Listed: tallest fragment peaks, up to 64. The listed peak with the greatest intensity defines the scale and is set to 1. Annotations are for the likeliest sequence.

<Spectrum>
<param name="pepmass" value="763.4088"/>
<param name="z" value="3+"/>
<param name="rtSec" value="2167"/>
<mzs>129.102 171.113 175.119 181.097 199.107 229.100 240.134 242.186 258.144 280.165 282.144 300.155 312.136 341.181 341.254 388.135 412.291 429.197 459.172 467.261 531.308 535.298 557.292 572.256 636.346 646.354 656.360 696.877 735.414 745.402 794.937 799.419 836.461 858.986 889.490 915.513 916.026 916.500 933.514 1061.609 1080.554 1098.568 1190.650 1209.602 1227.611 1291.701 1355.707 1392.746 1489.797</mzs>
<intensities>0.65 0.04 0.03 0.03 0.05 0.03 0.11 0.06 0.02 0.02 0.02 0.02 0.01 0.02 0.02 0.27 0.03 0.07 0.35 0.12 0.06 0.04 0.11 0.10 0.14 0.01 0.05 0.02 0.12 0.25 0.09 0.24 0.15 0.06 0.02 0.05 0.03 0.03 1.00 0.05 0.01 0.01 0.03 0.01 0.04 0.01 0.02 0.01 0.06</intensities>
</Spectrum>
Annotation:
933.514 → y(8)
459.172 → b(4)
388.135 → b(3)
745.402 → y(13)++
799.419 → b(7)
836.461 → y(7)
636.346 → y(5)
467.261 → y(8)++
735.414 → y(6)
557.292 → internal PTTEK
240.134 → internal EK-H2O
572.256 → b(5)
794.937 → y(14)++
429.197 → internal PTTE
531.308 → y(9)++
1489.797 → y(13)
858.986 → y(15)++
242.186 → internal LK
1061.609 → y(9)
199.107 → internal PT
1227.611 → b(11)
535.298 → y(4)
171.113 → internal PT-CO
181.097 → internal PT-H2O
175.119 → y(1)
412.291 → internal ALKV
229.100 → a(2)
1190.650 → y(10)
1355.707 → b(12)
282.144 → internal PTT-H2O
258.144 → internal EK
696.877 → y(12)++
300.155 → internal PTT
341.254 → internal LKV
1291.701 → y(11)
646.354 → y(11)++
1209.602 → b(11)-H2O
1080.554 → b(10)-H2O
1392.746 → y(12)
1098.568 → b(10)
Candidate sequences:
#1 C(pyrocam)LMALKVPTTEKPTVTVNFR | likely
Neutral mass: 2287.205 Da

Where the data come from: Origin (species): Homo sapiens. The study asks how cells balance plasma membrane budding and late endosome fusion in extracellular vesicle release, following up a CRISPRa screen that identified MARCKSL1 as a regulator of CD63 surface display. These runs are gel bands from TurboID proximity biotinylation pull-downs used to find MARCKSL1 interaction partners in human cells. Protease: trypsin. These are HCD spectra.